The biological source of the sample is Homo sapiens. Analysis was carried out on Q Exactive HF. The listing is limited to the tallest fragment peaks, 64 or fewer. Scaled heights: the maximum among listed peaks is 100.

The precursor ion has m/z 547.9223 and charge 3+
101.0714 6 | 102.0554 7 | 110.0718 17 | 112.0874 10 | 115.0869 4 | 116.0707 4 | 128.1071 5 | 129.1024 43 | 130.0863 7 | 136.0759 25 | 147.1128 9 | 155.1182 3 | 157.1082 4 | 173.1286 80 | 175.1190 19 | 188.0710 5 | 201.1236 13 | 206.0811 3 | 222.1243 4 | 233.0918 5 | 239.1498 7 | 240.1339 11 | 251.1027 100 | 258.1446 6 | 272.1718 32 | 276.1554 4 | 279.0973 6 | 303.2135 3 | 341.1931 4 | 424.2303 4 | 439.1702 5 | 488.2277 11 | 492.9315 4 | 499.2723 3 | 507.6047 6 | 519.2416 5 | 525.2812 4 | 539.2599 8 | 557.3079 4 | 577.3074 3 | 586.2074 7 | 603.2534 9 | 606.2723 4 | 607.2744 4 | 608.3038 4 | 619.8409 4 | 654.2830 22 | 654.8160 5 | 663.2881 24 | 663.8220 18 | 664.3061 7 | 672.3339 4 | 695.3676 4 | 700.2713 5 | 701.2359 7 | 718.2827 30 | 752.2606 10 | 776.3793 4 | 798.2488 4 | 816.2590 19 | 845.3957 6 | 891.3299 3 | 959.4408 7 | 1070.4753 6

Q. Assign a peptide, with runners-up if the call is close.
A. SIQKQNS[+79.9663]LGSNEEK (very high)

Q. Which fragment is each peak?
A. 147.1128 y1+, 276.1554 y2+, 519.2416 y4+, 606.2723 y5+, 663.2881 y6+, 776.3793 y7+, 201.1236 b2+, 129.1024 y1-H2O+, 130.0863 y1-NH3+, 258.1446 y2-H2O+, 845.3957 y8-H3PO4+, 959.4408 y9-H3PO4+, 608.3038 y11-H3PO4++, 672.3339 y12-H3PO4++, 173.1286 a2+, 101.0714 Imm-Q, 102.0554 Imm-E

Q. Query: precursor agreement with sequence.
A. The m/z calculates to 547.9208, so the error is +2.7 ppm.